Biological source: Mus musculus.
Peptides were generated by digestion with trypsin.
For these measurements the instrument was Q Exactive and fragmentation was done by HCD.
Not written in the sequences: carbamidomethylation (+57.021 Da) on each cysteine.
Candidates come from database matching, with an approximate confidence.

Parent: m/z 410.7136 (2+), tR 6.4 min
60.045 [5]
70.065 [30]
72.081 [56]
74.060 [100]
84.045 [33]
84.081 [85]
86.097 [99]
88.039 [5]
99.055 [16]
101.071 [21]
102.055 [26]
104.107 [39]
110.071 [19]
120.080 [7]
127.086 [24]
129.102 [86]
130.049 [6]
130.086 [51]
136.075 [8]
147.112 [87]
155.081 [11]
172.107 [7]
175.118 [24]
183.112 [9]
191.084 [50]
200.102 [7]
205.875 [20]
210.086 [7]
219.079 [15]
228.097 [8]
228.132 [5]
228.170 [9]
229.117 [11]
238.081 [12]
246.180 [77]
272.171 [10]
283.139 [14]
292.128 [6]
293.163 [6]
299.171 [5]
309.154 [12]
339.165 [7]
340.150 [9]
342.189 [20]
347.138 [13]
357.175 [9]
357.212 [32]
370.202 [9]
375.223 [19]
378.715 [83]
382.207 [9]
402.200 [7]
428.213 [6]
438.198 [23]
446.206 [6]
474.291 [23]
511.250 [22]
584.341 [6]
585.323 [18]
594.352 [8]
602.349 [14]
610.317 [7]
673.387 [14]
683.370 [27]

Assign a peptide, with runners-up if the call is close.
M[+15.9949]AQVEVK (99%)

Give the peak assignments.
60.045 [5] ?
70.065 [30] ?
72.081 [56] imm(V)
74.060 [100] ?
84.045 [33] imm(E-H2O)
84.081 [85] imm(K-NH3)
86.097 [99] ?
88.039 [5] ?
99.055 [16] ?
101.071 [21] imm(Q)
102.055 [26] imm(E)
104.107 [39] ?
110.071 [19] ?
120.080 [7] ?
127.086 [24] ?
129.102 [86] y1-H2O
130.049 [6] ?
130.086 [51] y1-NH3
136.075 [8] ?
147.112 [87] y1
155.081 [11] b2-CH4SO
172.107 [7] ?
175.118 [24] ?
183.112 [9] ?
191.084 [50] a2
200.102 [7] ?
205.875 [20] ?
210.086 [7] ?
219.079 [15] b2
228.097 [8] ?
228.132 [5] ?
228.170 [9] y2-H2O
229.117 [11] ?
238.081 [12] ?
246.180 [77] y2
272.171 [10] ?
283.139 [14] b3-CH4SO
292.128 [6] ?
293.163 [6] y5-NH3^2
299.171 [5] int AQV
309.154 [12] ?
339.165 [7] int QVE-H2O
340.150 [9] ?
342.189 [20] ?
347.138 [13] b3
357.175 [9] int QVE
357.212 [32] y3-H2O
370.202 [9] ?
375.223 [19] y3
378.715 [83] prec-CH4SO^2
382.207 [9] b4-CH4SO
402.200 [7] prec-NH3^2
428.213 [6] int AQVE
438.198 [23] ?
446.206 [6] b4
474.291 [23] y4
511.250 [22] b5-CH4SO
584.341 [6] y5-H2O
585.323 [18] y5-NH3
594.352 [8] ?
602.349 [14] y5
610.317 [7] b6-CH4SO
673.387 [14] y6
683.370 [27] ?

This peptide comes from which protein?
Laminin subunit beta-1 (Lamb1, P02469), residues 1264 to 1270.

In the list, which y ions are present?
y1, y2, y3, y4, y5 and y6.

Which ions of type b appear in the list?
b2, b3 and b4.